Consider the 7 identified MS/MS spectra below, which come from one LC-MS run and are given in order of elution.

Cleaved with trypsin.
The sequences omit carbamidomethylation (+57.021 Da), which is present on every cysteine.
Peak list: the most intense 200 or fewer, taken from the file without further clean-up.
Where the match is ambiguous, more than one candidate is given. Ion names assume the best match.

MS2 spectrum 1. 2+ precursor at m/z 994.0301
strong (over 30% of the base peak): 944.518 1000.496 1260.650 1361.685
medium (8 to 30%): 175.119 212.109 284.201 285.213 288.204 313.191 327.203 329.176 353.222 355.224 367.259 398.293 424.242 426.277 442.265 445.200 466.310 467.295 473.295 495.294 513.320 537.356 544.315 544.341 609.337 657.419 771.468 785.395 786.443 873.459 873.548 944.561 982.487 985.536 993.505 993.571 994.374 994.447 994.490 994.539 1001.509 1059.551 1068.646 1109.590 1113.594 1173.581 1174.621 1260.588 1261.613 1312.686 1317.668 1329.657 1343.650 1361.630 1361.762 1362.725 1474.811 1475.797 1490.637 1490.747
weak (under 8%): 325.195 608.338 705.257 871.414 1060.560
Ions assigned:
ion	m/z
y1+	175.119
b3+	284.201
y2+	288.204
b5+	426.277
b6-H2O+	495.294
y5+	544.315
y6+	657.419
y7+	786.443
y9+	944.518
y10+	1059.551
y10+ 13C	1060.560
y11+	1173.581
y13-H2O+	1343.650
y13+	1361.685
What it could be: {"AVIAASITSNDASELAGQIR": "secure, 99%"}
Modifications: none | Theoretical neutral mass: 1986.0382 Da | Precursor error: +3.8 ppm | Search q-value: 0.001 | Residues the ladder does not order: A1-I3, S6-I7, T8-S9, A12-S13, A16-Q18

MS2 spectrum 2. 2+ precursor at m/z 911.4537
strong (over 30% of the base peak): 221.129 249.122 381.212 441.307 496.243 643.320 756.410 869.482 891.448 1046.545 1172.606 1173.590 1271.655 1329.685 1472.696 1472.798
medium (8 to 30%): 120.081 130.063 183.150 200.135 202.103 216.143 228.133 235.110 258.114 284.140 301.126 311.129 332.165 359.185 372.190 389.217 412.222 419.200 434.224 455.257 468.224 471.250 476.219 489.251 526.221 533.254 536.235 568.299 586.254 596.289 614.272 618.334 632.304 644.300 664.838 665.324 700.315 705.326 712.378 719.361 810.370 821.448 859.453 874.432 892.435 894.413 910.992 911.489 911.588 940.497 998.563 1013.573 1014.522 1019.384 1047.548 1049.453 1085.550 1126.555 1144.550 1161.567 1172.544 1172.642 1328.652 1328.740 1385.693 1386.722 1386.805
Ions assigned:
ion	m/z
Imm-F	120.081
a2+	221.129
b2+	249.122
b3-H2O+	332.165
y3+	381.212
b4-H2O+	419.200
b5-H2O+	476.219
y4+	496.243
b7-H2O+	632.304
y5+	643.320
y12++	664.838
y7+	869.482
y9+	1085.550
b12-H2O+	1161.567
y10+	1172.606
y11+	1271.655
y12+	1328.652
y13+	1385.693
What it could be: {"TFTSGGVSSEILFDFSK": "secure, 99%"}
Modifications: none | Theoretical neutral mass: 1820.8832 Da | Precursor error: +5.3 ppm | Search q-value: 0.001 | Residues the ladder does not order: T1-F2, T3-S4, S9-E10, F15-K17

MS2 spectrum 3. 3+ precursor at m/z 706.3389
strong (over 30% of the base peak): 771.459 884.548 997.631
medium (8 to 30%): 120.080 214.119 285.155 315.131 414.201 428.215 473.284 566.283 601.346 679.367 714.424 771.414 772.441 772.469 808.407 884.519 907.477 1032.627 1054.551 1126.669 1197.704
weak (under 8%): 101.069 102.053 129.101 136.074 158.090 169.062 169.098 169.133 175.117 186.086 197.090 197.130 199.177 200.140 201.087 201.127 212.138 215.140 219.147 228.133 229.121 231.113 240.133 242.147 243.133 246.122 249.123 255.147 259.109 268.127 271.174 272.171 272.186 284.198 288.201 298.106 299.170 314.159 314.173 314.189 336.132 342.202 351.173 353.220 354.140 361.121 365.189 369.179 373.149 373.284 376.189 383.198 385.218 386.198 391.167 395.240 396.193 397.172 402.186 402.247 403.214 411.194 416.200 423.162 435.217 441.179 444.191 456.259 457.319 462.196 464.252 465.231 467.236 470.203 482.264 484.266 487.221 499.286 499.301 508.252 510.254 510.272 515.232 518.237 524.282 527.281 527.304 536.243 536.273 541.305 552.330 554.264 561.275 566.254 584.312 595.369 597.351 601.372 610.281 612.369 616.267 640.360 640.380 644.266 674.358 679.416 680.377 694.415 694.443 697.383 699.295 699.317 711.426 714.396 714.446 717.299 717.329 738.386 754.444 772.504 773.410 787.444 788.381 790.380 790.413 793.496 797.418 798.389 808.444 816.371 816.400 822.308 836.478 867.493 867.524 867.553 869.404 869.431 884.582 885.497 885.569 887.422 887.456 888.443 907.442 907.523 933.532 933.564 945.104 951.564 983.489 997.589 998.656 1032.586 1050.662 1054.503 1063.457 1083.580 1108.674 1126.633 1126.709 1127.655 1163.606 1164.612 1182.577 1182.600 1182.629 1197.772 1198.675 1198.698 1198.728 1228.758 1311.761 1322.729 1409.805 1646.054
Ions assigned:
ion	m/z
Imm-F	120.080
Imm-Y	136.074
y1+	175.117
a2+	249.123
y2-NH3+	255.147
b2-H2O+	259.109
y2+	272.171
b3-H2O+	373.149
b3+	391.167
y6-NH3++	396.193
y3+	403.214
b4-H2O+	444.191
b4+	462.196
b5-H2O+	515.232
y4+	566.283
b6-H2O+	644.266
y5+	679.367
y5+ 13C	680.377
y6+	808.407
b7+	822.308
y7+	907.477
y8+	1054.551
b9+	1063.457
y9+	1182.600
What it could be: {"EFNAAECLQFVELYMPR": "secure, 99%"}
Modifications: only the fixed ones | Theoretical neutral mass: 2115.9758 Da | Precursor error: +9.0 ppm | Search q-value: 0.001 | Residues the ladder does not order: E1-N3, A5-C7

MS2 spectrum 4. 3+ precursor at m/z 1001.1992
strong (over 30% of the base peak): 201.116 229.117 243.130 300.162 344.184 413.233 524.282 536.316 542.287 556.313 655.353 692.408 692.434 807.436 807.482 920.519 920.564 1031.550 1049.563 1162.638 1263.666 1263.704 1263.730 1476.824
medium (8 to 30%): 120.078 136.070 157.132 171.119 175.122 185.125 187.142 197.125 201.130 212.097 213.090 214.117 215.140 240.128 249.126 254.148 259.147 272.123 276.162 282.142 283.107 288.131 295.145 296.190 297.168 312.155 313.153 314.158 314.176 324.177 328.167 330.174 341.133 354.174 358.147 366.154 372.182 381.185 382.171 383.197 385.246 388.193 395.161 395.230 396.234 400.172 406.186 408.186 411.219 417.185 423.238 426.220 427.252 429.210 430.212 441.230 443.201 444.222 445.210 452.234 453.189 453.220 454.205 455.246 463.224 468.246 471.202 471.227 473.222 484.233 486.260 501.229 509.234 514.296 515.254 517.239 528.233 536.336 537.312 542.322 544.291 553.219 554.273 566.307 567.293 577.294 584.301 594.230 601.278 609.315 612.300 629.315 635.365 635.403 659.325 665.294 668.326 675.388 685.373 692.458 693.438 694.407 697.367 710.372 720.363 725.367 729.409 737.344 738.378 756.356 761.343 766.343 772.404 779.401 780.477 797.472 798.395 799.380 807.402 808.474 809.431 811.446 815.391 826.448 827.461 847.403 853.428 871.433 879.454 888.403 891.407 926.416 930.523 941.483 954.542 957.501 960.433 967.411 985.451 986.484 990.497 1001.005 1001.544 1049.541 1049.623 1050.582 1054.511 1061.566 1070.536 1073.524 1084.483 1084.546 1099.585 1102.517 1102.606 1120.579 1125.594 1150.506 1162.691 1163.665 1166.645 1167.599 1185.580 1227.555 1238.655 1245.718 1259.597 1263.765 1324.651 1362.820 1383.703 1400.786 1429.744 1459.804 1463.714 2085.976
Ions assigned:
ion	m/z
Imm-F	120.078
y1+	175.122
b2+	229.117
internal DGV	272.123
y2+	276.162
b3-H2O+	282.142
internal PSQ	313.153
internal TLE	344.184
a4+	385.246
b4-H2O+	395.230
b4+	413.233
y3+	423.238
internal AIEI	427.252
b5-H2O+	524.282
y4+	536.316
b5+	542.287
internal PSQSAI	584.301
b6+	655.353
y6-NH3+	675.388
y6+	692.408
y7+	807.436
y8+	920.519
y9-H2O+	1031.550
y9+	1049.563
b11+	1125.594
y10+	1162.638
b12+	1238.655
y11+	1263.704
y13-NH3+	1459.804
y13+	1476.824
What it could be: {"EVAIEIPSQSAITADNVTLELDGVLFTR": "secure, 99%"}
Modifications: none | Theoretical neutral mass: 3000.5655 Da | Precursor error: +3.4 ppm | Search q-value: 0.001 | Residues the ladder does not order: E1-V2, A3-I4, P7-A11, T13-D15, N16-V17, G23-V24

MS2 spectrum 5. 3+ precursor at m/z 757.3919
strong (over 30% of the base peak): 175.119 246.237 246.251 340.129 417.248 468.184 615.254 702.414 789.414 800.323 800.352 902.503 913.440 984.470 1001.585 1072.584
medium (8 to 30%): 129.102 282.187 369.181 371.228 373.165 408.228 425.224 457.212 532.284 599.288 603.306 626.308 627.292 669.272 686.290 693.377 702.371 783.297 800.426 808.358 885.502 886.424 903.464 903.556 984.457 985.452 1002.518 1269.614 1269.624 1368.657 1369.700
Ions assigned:
ion	m/z
y1+	175.119
b3+	340.129
internal AVLS	371.228
y3+	417.248
b8++	457.212
b4+	468.184
y4+	532.284
y5+	603.306
b5+	615.254
b6-NH3+	669.272
b6+	686.290
y6+	702.371
b7-NH3+	783.297
y7+	789.414
b7+	800.323
y8+	902.503
b9+	984.457
b9+ 13C	985.452
y10+	1072.584
b13+	1368.657
What it could be: {"SHDQFANIAVDAVLSVADLER": "secure, 99%"}
Modifications: none | Theoretical neutral mass: 2269.1339 Da | Precursor error: +8.8 ppm | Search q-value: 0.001 | Residues the ladder does not order: S1-D3, V10-D11, A12-V13, L19-E20

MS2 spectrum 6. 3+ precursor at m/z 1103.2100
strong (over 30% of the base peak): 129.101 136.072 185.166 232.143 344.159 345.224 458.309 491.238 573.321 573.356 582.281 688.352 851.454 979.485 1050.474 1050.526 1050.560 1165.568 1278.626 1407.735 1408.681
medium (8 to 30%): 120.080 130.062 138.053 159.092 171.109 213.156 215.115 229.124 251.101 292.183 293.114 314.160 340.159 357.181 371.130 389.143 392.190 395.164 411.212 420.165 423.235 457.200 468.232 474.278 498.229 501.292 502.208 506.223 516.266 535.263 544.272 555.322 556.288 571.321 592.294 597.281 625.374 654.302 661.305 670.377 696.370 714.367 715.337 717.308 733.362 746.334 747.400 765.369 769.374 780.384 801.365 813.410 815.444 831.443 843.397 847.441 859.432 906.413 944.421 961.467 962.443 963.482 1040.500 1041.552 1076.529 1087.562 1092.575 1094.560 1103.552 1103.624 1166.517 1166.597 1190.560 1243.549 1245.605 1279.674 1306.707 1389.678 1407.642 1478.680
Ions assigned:
ion	m/z
Imm-F	120.080
a2+	185.166
b2+	213.156
y2-NH3+	215.115
y2+	232.143
y3+	345.224
y4+	458.309
y5-H2O+	555.322
y6+	688.352
b7-H2O+	696.370
b7+	714.367
y8-H2O+	961.467
y8-NH3+	962.443
y8+	979.485
y9+	1050.526
y18-NH3++	1076.529
y10+	1165.568
y11+	1278.626
y12-H2O+	1389.678
b13-NH3+	1478.680
What it could be: {"VLGTDDLFDYIDKYEIELDAQYDDILGR": "probable, 90%"}
Modifications: none | Theoretical neutral mass: 3306.5820 Da | Precursor error: +7.9 ppm | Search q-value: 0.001 | Residues the ladder does not order: V1-L2, G3-L7, F8-E17, Q21-Y22, G27-R28

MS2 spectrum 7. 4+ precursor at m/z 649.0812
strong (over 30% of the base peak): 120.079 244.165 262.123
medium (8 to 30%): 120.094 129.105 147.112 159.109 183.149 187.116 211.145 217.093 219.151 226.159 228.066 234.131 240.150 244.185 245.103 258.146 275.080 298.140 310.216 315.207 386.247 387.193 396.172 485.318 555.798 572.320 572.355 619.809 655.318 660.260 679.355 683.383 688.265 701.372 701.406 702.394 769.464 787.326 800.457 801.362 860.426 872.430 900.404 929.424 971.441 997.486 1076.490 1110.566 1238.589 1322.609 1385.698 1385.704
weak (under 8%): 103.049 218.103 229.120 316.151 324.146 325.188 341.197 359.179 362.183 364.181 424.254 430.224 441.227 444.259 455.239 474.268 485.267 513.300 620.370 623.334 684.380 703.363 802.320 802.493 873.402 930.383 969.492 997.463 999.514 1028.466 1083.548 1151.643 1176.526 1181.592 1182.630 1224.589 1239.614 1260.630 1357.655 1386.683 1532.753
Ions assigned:
ion	m/z
Imm-F	120.079
y1+	147.112
y2-H2O+	226.159
y2+	244.165
internal SVA	258.146
b2+	262.123
internal VES-H2O	298.140
internal PIV	310.216
y3+	315.207
internal VES	316.151
internal NPI	325.188
b3+	359.179
y4+	386.247
internal ESVA	387.193
b4-NH3+	455.239
y9++	474.268
y5+	485.318
y6+	572.355
y7-H2O+	683.383
y7-H2O+ 13C	684.380
y7+	701.372
y8+	800.457
What it could be: {"FNPIVNCFEHLAGFFVESVAAPK": "probable, 90%"}
Modifications: only the fixed ones | Theoretical neutral mass: 2592.2835 Da | Precursor error: +4.7 ppm | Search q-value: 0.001 | Residues the ladder does not order: F1-N2, I4-F14